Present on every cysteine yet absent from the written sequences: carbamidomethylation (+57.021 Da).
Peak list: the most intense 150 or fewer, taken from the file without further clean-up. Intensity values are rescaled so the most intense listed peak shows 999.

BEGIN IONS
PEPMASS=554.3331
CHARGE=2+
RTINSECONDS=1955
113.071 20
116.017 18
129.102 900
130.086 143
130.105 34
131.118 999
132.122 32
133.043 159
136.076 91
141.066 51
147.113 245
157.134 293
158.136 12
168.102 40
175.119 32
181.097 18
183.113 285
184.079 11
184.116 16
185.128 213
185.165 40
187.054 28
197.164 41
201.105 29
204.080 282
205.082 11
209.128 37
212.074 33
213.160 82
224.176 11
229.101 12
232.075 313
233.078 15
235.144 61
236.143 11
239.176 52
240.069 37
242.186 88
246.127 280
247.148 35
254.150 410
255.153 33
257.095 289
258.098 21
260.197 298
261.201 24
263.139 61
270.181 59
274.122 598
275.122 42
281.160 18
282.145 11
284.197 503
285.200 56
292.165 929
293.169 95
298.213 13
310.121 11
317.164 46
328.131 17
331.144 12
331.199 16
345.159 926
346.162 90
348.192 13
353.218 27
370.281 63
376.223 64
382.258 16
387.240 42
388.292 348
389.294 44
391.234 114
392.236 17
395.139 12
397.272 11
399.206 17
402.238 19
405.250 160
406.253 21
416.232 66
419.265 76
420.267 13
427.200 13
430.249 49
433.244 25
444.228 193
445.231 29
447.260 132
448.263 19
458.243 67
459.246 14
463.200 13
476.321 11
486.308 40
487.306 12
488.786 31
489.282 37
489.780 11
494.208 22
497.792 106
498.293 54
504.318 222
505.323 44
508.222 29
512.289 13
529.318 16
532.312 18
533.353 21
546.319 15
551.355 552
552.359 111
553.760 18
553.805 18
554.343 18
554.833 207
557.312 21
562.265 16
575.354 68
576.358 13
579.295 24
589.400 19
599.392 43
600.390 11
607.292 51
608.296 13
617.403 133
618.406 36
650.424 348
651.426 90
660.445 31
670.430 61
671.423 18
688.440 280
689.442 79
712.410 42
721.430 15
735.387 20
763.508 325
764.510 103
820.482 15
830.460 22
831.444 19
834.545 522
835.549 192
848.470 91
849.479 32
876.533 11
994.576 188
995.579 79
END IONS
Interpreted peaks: b3 345.16, y1-H2O 129.10, b2 274.12, y4 551.36, y7 834.55, internal ALV 284.20, y5 650.42, y3 388.29, y6 763.51, y2 260.20, a2 246.13, y1 147.11, internal LVYK 504.32, internal CALV 444.23, y7 M+1 835.55, y8 994.58, internal YKI 405.25, immonium C(cam) 133.04, y1-NH3 130.09, internal ALVY 447.26, internal VYK 391.23, y4 M+1 552.36, y8^2 497.79, y6 M+1 764.51, immonium Y 136.08, b7 848.47, y5 M+1 651.43, b3 M+1 346.16, y2-H2O 242.19, y8 M+1 995.58, b4 458.24, internal LVY 376.22, y3-H2O 370.28, internal ALV M+1 285.20, y8^2 M+1 498.29, a4 430.25, a3 317.16, internal LVYK M+1 505.32, y3 M+1 389.29, b2 M+1 275.12, y8-NH3^2 489.28, y1-H2O M+1 130.11, b7 M+1 849.48, internal CALV M+1 445.23, y2 M+1 261.20, b7-H2O 830.46, internal YKI M+1 406.25, b5 557.31, internal ALVY M+1 448.26, b7-NH3 831.44, internal VYK M+1 392.24, y6^2 382.26, a5 529.32, b4 M+1 459.25, y8-NH3^2 M+1 489.78
Candidate: LCALVYKIK
Chance of being right: 0.99
Chemical formula: C52H90N12O12S | Calculated mass: 1106.6522 Da | Mass error: -0.5 ppm | Intensity explained: 56% | Bonds covered: 8 of 8 | Measured neutral mass: 1106.652 Da

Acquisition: Fragmentation was carried out by HCD. Material: synthetic peptides.